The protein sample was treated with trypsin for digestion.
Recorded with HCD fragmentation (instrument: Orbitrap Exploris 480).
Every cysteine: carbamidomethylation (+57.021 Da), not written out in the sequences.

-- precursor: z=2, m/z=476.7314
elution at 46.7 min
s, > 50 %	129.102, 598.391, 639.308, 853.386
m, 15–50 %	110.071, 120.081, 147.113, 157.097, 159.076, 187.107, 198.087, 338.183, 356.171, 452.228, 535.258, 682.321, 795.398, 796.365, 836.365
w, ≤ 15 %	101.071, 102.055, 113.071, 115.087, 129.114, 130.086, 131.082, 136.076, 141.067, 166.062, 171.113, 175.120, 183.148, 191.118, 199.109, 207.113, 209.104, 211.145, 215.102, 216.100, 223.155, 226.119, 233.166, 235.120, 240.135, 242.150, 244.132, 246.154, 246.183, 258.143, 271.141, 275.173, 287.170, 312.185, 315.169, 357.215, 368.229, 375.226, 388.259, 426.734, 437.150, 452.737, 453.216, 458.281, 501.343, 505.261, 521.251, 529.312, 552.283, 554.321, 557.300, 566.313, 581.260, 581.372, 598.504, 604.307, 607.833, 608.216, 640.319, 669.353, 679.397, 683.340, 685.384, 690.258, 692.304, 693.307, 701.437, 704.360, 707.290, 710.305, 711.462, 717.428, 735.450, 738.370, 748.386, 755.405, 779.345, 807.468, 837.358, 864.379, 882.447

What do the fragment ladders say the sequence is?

Precursor m/z 476.7314, charge 2+, neutral mass 951.448 Da.

Take water plus a proton (19.018) as the start and read the y series from the C-terminus:
y1 147.113: +128.095 = K
y2 246.183: +99.070 = V
y3 375.226: +129.043 = E
y4 535.258: +160.032 = C(+57.02)
y5 682.321: +147.063 = F
y6 796.365: +114.044 = N
y7 853.386: +57.021 = G
From the final y ion to the whole peptide (MH+): 99.07 = V

Start at 1.007 (a proton) and follow the b series from the N-terminus:
b? 157.097: +156.090 = a gap that fits R, or G + V (order open)
b? 271.141: +114.044 = N
b? 707.290: +436.149 = an open gap
Delta (MH+ - H2O - last b): 227.15 = a gap that fits A + R, or K + V (order open)

With a calculated mass of 951.448 Da, VGNFCEVK is the matched peptide.

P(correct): 99%
Fragment annotation: imm. E at 102.055, imm. F at 120.081, a2 at 129.102, y1-17 at 130.086, y1 at 147.113, b2 at 157.097, y2 at 246.183, b3 at 271.141, y3-18 at 357.215, y3 at 375.226, int. FCE at 437.150, y4 at 535.258, y5 at 682.321, b6-17 at 690.258, b6 at 707.290, y6-17 at 779.345, y6 at 796.365, y7-17 at 836.365, y7 at 853.386
Probably mixed in: ASGVSVDYR, charge 2, m/z 477.23; its peaks: b2 at 159.076, y1 at 175.120, b3 at 216.100, b4 at 315.169, y2 at 338.183, y4 at 552.283, y5 at 639.308, y7 at 795.398